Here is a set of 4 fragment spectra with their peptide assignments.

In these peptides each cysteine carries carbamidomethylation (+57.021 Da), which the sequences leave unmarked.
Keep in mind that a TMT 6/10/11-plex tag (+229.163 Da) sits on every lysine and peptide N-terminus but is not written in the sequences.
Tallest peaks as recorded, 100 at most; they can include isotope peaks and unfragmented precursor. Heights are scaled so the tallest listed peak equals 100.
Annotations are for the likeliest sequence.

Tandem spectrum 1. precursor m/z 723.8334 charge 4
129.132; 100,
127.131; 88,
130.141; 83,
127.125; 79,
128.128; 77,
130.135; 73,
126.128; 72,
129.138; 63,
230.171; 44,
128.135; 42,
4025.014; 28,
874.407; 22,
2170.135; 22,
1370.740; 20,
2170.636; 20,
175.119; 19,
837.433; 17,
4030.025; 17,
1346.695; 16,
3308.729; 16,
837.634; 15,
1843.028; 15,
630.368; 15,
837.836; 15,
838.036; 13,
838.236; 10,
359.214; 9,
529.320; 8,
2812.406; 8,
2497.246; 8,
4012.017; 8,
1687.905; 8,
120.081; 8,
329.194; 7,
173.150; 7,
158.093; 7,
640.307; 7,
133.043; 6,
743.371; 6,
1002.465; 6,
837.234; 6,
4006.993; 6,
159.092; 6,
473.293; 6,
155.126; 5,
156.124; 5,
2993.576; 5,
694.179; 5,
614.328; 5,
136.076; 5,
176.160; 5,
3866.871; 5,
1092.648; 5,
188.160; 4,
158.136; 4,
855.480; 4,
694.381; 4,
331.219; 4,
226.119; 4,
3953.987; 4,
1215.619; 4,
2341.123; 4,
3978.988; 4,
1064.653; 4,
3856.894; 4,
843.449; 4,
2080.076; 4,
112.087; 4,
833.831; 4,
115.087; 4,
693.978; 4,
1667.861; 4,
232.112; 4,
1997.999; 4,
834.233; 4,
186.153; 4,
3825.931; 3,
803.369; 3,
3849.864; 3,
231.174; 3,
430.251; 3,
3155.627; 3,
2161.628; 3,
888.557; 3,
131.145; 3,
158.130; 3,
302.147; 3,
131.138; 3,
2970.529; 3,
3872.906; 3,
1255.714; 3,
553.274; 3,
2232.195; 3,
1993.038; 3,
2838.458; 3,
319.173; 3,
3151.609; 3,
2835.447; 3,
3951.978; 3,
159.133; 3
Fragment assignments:
- imm(R-NH3), 112.087
- reporter ion, 126.128
- reporter ion, 127.125
- reporter ion, 127.131
- reporter ion, 128.128
- reporter ion, 128.135
- reporter ion, 129.132
- reporter ion, 129.138
- reporter ion, 130.135
- reporter ion, 130.141
- reporter ion, 131.138
- reporter ion, 131.145
- imm(C(cam)), 133.043
- y1-NH3, 158.093
- y1, 175.119
- tag ion, 230.171
- tag ion 13C, 231.174
- y3, 329.194
- b3, 529.320
- y6, 614.328
- b4, 630.368
- y7, 743.371
- b6, 855.480
- y9, 1002.465
Candidates:
1. GIETPQCDQSTGQCVCVEGVEGPR: highly likely
Modified residues: only the fixed ones; Protein: Laminin subunit beta-1 (LAMB1, P07942)

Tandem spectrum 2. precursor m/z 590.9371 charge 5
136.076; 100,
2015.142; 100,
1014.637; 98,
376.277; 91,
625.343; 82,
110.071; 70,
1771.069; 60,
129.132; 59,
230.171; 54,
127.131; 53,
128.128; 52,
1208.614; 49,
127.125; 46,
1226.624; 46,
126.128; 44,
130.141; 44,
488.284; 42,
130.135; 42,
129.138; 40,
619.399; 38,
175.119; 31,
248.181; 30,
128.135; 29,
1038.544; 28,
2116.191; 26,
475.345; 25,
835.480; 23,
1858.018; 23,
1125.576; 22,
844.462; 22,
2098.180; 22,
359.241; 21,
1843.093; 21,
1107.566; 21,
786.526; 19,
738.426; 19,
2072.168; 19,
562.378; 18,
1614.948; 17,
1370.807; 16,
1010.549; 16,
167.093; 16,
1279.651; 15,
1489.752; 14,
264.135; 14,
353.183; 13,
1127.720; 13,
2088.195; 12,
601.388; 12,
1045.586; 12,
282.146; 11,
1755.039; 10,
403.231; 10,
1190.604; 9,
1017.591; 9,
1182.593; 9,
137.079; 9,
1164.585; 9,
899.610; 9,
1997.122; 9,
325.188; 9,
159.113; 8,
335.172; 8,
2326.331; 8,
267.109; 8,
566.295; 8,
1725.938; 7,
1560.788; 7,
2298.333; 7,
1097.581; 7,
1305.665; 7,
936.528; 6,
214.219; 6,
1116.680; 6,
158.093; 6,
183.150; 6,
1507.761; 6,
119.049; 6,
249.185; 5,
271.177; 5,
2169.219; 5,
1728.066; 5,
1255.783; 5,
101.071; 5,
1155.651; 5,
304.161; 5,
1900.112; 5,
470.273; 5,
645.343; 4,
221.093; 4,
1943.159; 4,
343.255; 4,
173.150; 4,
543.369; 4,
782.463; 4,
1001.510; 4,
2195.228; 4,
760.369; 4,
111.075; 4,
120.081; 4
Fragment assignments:
- imm(Q), 101.071
- imm(H), 110.071
- imm(H) 13C, 111.075
- reporter ion, 126.128
- reporter ion, 127.125
- reporter ion, 127.131
- reporter ion, 128.128
- reporter ion, 128.135
- reporter ion, 129.132
- reporter ion, 129.138
- reporter ion, 130.135
- reporter ion, 130.141
- y1-NH3, 158.093
- y1, 175.119
- tag ion, 230.171
- internal-HE, 267.109
- y2-NH3, 271.177
- y3, 359.241
- y4-H2O, 470.273
- y4, 488.284
- y5, 625.343
- internal-DKDG, 645.343
- y6, 738.426
- b4, 786.526
- y7, 835.480
- b5, 899.610
- y8, 936.528
- b6, 1014.637
- b7, 1127.720
- b8, 1255.783
- b9, 1370.807
- b10, 1728.066
- b11, 1843.093
- b12, 1900.112
- b13-H2O, 1997.122
- b13, 2015.142
- a14, 2088.195
- b14-H2O, 2098.180
- b14, 2116.191
- b15-H2O, 2195.228
- a16, 2298.333
- b16, 2326.331
Candidates:
1. AGAKLDIQDKDGDTPLHEALR: almost certain
Modified residues: only the fixed ones; Protein: E3 ubiquitin-protein ligase MIB1 (MIB1, Q86YT6)

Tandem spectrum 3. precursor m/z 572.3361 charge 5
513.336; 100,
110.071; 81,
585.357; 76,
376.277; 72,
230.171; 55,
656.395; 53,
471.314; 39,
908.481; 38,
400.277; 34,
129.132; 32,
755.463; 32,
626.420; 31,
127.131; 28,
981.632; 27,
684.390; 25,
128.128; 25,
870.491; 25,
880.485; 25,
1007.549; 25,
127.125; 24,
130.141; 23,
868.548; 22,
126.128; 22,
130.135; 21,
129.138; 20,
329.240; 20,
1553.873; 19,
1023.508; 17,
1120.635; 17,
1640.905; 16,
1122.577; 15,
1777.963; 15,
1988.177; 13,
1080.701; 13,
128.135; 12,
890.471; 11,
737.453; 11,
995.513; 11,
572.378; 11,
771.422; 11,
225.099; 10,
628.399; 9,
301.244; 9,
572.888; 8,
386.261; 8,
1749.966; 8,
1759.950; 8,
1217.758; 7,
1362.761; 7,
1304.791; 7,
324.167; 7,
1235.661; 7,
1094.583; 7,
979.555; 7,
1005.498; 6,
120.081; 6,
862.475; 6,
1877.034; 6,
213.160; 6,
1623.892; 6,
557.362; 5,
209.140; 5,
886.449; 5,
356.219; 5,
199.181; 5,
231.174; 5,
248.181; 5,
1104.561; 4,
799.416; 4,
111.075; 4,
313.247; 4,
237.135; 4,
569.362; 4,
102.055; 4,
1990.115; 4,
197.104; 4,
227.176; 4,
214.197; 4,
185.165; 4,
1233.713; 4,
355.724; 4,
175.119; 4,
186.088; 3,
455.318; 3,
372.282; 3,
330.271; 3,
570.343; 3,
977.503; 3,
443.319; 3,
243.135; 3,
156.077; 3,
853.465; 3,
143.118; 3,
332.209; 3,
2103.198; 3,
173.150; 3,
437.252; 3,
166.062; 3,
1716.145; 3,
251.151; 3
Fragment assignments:
- imm(E), 102.055
- imm(H), 110.071
- imm(H) 13C, 111.075
- reporter ion, 126.128
- reporter ion, 127.125
- reporter ion, 127.131
- reporter ion, 128.128
- reporter ion, 128.135
- reporter ion, 129.132
- reporter ion, 129.138
- reporter ion, 130.135
- reporter ion, 130.141
- internal-VL-CO, 185.165
- internal-AN, 186.088
- internal-SH-CO, 197.104
- internal-LI-CO, 199.181
- internal-HV-CO, 209.140
- internal-VL, 213.160
- internal-SH, 225.099
- internal-LI, 227.176
- tag ion, 230.171
- tag ion 13C, 231.174
- internal-HV, 237.135
- internal-IE, 243.135
- internal-LH, 251.151
- a1, 301.244
- internal-SHV, 324.167
- b1, 329.240
- internal-LIE, 356.219
- a2, 372.282
- y1, 376.277
- b2, 400.277
- internal-SHVL, 437.252
- a3, 443.319
- internal-PK, 455.318
- b3, 471.314
- y2, 513.336
- a4, 557.362
- internal-PKN, 569.362
- internal-DPK, 570.343
- b4, 585.357
- y3, 626.420
- a5, 628.399
- b5, 656.395
- internal-DPKN, 684.390
- b6-H2O, 737.453
- b6, 755.463
- internal-PKNDS, 771.422
- b7-NH3, 853.465
- y5, 868.548
- b7, 870.491
- b13-H2O++, 880.485
- internal-PKNDSH, 908.481
- y6, 981.632
- y7, 1080.701
- y8, 1217.758
- y9, 1304.791
- b11, 1553.873
- b12-NH3, 1623.892
- b12, 1640.905
- a13, 1749.966
- b13-H2O, 1759.950
- b13, 1777.963
- b14, 1877.034
- y13, 1988.177
- b15, 1990.115
- b16, 2103.198
Candidates:
1. VAANAVDPKNDSHVLIELHK: almost certain
Modified residues: only the fixed ones; Protein: Cdc42-interacting protein 4 (TRIP10, Q15642)

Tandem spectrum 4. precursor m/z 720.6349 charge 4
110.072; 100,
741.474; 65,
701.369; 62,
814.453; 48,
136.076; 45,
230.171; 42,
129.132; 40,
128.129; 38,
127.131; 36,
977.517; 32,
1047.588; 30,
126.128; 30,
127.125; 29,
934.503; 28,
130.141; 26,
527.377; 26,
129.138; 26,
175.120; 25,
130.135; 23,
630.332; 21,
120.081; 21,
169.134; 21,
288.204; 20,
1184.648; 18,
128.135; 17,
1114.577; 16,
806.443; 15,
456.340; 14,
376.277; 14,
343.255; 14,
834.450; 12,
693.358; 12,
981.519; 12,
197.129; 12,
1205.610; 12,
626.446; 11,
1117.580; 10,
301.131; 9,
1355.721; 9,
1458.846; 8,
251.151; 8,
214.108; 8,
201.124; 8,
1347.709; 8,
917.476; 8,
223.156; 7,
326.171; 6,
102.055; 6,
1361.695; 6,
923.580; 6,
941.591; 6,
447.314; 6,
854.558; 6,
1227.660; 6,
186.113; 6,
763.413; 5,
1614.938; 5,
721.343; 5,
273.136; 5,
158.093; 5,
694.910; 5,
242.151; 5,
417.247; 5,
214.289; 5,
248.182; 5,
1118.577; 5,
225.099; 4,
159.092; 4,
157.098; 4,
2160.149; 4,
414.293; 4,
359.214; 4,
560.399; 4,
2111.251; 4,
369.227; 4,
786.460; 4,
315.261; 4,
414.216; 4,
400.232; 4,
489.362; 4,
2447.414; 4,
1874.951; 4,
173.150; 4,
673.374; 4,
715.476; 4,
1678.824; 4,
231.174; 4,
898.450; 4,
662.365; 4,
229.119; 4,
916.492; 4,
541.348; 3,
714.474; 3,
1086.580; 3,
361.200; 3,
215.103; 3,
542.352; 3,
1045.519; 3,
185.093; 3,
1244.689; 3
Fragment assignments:
- imm(E), 102.055
- imm(H), 110.072
- imm(F), 120.081
- reporter ion, 126.128
- reporter ion, 127.125
- reporter ion, 127.131
- reporter ion, 128.129
- reporter ion, 128.135
- reporter ion, 129.132
- reporter ion, 129.138
- reporter ion, 130.135
- reporter ion, 130.141
- imm(Y), 136.076
- y1-NH3, 158.093
- y1, 175.120
- tag ion, 230.171
- tag ion 13C, 231.174
- internal-VAA, 242.151
- a1, 315.261
- internal-PVE, 326.171
- b1, 343.255
- y4-CH4SO, 400.232
- b2, 456.340
- b3, 527.377
- b4, 626.446
- y6-CH4SO, 662.365
- b5, 741.474
- y7-CH4SO, 763.413
- y8-CH4SO, 834.450
- b6, 854.558
- y8, 898.450
- b7-H2O, 923.580
- b7, 941.591
- y9-CH4SO, 981.519
- y9, 1045.519
- y10-CH4SO, 1118.577
- y11-CH4SO, 1205.610
- y13-CH4SO, 1361.695
- y16-CH4SO, 1678.824
- y18-CH4SO, 1874.951
Candidates:
1. LIAVDISPVESTGVSHFATYVAAM[Oxidation]R: highly likely
Modified residues: oxidation on M24; Protein: sn-1-specific diacylglycerol lipase ABHD11 (ABHD11, Q8NFV4)

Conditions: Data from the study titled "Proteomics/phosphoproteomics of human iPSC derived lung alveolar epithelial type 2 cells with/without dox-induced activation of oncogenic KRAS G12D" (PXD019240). organism=Homo sapiens. The enzyme used for digestion was trypsin. Acquired on Q Exactive HF-X. The software merged each recognised isotope cluster into one peak at charge 1.